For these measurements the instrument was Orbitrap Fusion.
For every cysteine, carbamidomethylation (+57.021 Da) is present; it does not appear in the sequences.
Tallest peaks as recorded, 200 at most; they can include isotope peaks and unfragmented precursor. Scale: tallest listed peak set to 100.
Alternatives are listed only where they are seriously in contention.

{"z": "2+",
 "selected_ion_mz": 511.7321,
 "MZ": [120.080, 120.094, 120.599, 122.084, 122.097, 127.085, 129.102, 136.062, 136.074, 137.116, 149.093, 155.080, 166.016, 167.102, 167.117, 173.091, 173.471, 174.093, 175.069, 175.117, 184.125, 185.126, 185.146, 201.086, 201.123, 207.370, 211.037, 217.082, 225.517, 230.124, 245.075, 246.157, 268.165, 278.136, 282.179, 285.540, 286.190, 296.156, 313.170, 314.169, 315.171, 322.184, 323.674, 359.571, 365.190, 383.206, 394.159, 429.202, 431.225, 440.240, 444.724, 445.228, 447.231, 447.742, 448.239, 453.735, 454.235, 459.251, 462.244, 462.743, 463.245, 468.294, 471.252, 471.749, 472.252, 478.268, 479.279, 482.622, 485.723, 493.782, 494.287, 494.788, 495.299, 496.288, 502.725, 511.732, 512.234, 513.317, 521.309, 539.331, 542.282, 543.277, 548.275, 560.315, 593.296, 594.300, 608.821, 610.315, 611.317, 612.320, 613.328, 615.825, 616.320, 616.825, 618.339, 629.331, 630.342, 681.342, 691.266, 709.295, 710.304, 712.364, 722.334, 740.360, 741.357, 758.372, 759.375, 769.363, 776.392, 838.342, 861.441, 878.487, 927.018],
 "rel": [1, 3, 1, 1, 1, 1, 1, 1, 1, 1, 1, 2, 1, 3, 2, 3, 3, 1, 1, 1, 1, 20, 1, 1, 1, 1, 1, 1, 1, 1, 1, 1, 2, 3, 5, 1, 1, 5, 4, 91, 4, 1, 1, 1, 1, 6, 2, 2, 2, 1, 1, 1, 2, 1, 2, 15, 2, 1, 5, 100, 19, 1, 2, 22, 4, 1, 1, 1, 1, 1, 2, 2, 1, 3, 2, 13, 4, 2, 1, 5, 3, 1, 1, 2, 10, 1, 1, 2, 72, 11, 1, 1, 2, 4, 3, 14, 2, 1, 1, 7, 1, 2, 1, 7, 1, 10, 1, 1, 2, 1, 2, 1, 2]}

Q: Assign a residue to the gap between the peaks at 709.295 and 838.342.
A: For a gap of 129.047, the match is glutamate (E), with residue mass 129.043.

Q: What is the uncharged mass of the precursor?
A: 1021.450 Da [(m/z − 1.00728) × 2].

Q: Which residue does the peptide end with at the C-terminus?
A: That is arginine (R).

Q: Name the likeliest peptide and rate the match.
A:
#1 R[+10.0083]FS[+79.9663]LDER[+10.0083] (confidence 90%)
#2 R[+10.0083]S[+79.9663]FLDER[+10.0083] (confidence 10%)

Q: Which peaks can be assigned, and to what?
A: y(1) = 185.126, y(2) = 314.169, y(3) = 429.202, y(4) = 542.282, b(5) = 709.295, b(6) = 838.342, y(1)-H2O = 167.117, y(2)-H2O = 296.156, y(6)-H3PO4 = 758.372, b(3)-H3PO4 = 383.206, b(4)-H3PO4 = 496.288, b(5)-H3PO4 = 611.317, b(6)-H3PO4 = 740.360, a(2) = 286.190, p-H3PO4++ = 462.743, p-H2O++ = 502.725, p++ = 511.732, internal DE-CO = 217.082, internal DE = 245.075, imm(F) = 120.080, y(2) iso1 = 315.171, p-H3PO4++ iso1 = 463.245, p++ iso1 = 512.234, y(4) iso1 = 543.277, b(5)-H3PO4 iso1 = 612.320, b(5)-H3PO4 iso2 = 613.328, b(5) iso1 = 710.304, b(6)-H3PO4 iso1 = 741.357, y(6)-H3PO4 iso1 = 759.375

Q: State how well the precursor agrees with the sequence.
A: The calculated m/z is 511.7321, so the error is 0.0 ppm.

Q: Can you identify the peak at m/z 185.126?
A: m/z 185.126 represents y(1), namely the last residue (R), charge 1+.

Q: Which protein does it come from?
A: Lysine-specific demethylase 3B (KDM3B, Q7LBC6), residues 796 to 802.

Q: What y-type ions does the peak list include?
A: y1, y2, y3 and y4.